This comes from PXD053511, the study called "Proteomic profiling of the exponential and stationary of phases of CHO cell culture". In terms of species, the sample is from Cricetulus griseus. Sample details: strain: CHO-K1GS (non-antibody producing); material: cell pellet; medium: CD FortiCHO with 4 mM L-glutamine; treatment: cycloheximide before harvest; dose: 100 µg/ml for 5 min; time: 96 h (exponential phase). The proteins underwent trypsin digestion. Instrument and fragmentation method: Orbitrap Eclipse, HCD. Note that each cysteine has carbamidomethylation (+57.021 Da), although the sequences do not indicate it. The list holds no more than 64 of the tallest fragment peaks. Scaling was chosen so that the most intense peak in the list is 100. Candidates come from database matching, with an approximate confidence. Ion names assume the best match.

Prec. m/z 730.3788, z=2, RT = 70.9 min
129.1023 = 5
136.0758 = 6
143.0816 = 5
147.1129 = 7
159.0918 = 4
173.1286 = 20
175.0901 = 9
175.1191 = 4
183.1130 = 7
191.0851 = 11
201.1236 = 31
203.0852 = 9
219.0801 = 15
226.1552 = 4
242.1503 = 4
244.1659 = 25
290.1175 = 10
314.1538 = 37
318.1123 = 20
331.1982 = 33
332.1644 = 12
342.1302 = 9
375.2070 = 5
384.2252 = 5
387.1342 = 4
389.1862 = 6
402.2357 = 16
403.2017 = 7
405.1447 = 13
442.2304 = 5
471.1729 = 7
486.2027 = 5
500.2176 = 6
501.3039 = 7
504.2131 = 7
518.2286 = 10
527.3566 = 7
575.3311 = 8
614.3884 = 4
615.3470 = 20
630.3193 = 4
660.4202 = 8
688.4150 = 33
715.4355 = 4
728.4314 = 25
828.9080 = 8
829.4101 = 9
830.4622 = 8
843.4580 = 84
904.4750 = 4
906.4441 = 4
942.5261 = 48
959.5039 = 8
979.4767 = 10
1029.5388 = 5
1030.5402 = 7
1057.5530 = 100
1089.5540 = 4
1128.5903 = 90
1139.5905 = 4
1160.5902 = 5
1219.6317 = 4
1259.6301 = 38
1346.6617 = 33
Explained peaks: 147.1129 [y1 +K], 244.1659 [y2 +P], 331.1982 [y3 +S], 402.2357 [y4 +A], 501.3039 [y5 +V], 615.3470 [y6 +N], 728.4314 [y7 +L], 843.4580 [y8 +D], 942.5261 [y9 +V], 1057.5530 [y10 +D], 1128.5903 [y11 +A], 1259.6301 [y12 +M], 630.3193 [y12²⁺], 1346.6617 [y13 +S], 201.1236 [b2 +IS], 332.1644 [b3 +M], 403.2017 [b4 +A], 518.2286 [b5 +D], 129.1023 [y1-H2O], 226.1552 [y2-H2O], 384.2252 [y4-H2O], 183.1130 [b2-H2O], 314.1538 [b3-H2O], 500.2176 [b5-H2O], 173.1286 [a2], 375.2070 [a4], 175.0901 [int(MA-CO)], 191.0851 [int(SM-CO)], 203.0852 [int(MA)], 219.0801 [int(SM)], 290.1175 [int(SMA)], 318.1123 [int(MAD)], 405.1447 [int(SMAD)], 442.2304 [int(VDLN)]
Interpretation: ISMADVDLNVASPK
ID confidence: very strong
Other possibilities: -
PTMs: none; Molecular formula: C62H106N16O22S; Share of listed intensity explained: 79%; Residues the ladder does not order: none